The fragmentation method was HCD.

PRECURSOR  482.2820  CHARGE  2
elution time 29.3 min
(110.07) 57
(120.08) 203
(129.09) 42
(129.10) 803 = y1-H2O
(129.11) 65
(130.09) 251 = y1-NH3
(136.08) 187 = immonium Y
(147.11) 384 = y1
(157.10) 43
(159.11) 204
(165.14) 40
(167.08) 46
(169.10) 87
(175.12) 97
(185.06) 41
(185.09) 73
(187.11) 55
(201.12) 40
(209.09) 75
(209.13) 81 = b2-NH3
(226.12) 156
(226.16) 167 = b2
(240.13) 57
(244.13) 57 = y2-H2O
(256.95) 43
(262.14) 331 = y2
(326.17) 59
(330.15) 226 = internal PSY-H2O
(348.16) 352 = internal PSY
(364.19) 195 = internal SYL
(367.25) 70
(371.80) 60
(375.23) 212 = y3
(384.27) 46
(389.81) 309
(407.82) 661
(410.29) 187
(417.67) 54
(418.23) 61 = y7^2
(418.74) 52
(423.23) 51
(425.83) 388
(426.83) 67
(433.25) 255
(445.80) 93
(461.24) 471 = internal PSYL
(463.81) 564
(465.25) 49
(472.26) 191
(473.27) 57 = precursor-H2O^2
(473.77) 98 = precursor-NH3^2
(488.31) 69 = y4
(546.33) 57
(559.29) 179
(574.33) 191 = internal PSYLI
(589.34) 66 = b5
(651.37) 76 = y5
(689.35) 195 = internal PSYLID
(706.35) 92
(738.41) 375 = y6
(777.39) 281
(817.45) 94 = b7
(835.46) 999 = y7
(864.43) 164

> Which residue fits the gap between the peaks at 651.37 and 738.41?
Subtraction gives 87.04, which matches the residue mass of serine (S) (87.03).

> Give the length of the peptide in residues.
Its length is 8 residues.

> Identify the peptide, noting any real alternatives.
- KPSYLIDK - 0.99
Looks chimeric with: VSAFSPAER [z=2] - 175.12 y1, 187.11 b2, 472.26 y4, 559.29 y5, 706.35 y6, 777.39 y7, 864.43 y8